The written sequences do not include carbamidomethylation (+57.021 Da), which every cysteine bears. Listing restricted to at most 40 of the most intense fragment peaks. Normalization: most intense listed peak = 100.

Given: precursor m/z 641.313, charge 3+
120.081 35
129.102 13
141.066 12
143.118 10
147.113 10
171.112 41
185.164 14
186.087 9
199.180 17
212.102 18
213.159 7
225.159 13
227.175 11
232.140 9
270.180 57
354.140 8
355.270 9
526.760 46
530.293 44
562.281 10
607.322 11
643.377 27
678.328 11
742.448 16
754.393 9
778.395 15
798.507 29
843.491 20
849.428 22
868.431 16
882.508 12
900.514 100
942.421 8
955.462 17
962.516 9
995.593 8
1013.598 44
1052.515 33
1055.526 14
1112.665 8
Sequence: NAEGAPGDTFLATDSVASAK (0.90)
Mods: none | Molecular formula: C81H128N22O32 | Bond coverage: 5 of 19 | Neutral mass: 1920.917 Da | Order taken from the database: N1-A2, E3-F10, T13-A19
Ion assignments: 147.113 [y1], 778.395 [y8], 849.428 [y9], 962.516 [y10], 186.087 [b2], 129.102 [y1-H2O], 354.140 [b4-H2O], 120.081 [imm(F)]
Further peaks fit a co-eluting peptide: VAVIGTVLPSQAK (2+), giving 171.112 [b2], 270.180 [b3], 530.293 [y5], 643.377 [y6], 742.448 [y7], 843.491 [y8], 900.514 [y9], 1013.598 [y10], 1112.665 [y11]

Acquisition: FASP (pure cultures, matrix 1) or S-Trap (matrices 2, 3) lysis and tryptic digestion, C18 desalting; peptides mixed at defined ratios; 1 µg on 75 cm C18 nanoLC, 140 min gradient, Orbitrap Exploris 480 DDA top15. The peptides come from proteins digested with trypsin. Fragmentation by HCD; spectra measured on Orbitrap Exploris 480.